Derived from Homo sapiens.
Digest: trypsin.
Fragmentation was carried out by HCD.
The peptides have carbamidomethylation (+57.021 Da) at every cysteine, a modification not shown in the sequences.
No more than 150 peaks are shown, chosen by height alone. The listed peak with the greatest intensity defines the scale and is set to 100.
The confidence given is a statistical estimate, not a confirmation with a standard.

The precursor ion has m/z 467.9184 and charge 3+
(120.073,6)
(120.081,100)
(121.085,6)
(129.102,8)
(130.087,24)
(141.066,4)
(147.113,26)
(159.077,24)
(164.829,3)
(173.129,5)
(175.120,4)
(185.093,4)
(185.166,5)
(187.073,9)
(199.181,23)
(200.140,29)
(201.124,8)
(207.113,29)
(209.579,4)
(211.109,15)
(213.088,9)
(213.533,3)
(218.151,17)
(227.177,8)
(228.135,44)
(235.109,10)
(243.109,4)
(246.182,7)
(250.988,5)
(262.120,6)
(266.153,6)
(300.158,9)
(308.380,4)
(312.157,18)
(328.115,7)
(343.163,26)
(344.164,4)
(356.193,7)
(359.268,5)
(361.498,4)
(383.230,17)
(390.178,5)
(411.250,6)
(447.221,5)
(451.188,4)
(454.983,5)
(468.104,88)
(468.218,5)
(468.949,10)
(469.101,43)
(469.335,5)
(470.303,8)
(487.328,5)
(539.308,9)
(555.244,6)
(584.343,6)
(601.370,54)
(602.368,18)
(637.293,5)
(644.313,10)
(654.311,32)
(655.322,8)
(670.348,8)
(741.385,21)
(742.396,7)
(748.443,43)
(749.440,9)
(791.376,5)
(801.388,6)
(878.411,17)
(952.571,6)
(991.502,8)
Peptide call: NLDPDVFNQIVK
Posterior probability: 99%
PTMs: none
Theoretical neutral mass: 1400.7300 Da
Precursor error: +2.4 ppm
Matched intensity: 53%
Source protein: RNA polymerase II-associated protein 3 (RPAP3, Q9H6T3)
Position in protein: 585-596
Taxon: Homo sapiens
Order not shown by the fragments: N1-L2, P4-D5
Identified fragments: 120.081 F immonium, 121.085 F immonium 13C, 129.102 y1-H2O, 130.087 y1-NH3, 147.113 y1, 185.093 DP-CO internal, 200.140 a2, 211.109 b2-NH3, 213.088 DP internal, 228.135 b2, 243.109 NQ internal, 246.182 y2, 262.120 FN internal, 312.157 PDV internal, 328.115 DPD internal, 343.163 b3, 344.164 b3 13C, 356.193 NQI internal, 359.268 y3, 390.178 FNQ internal, 470.303 y4-NH3, 487.328 y4, 555.244 b5, 584.343 y5-NH3, 601.370 y5, 602.368 y5 13C, 637.293 b6-NH3, 654.311 b6, 748.443 y6, 749.440 y6 13C, 801.388 b7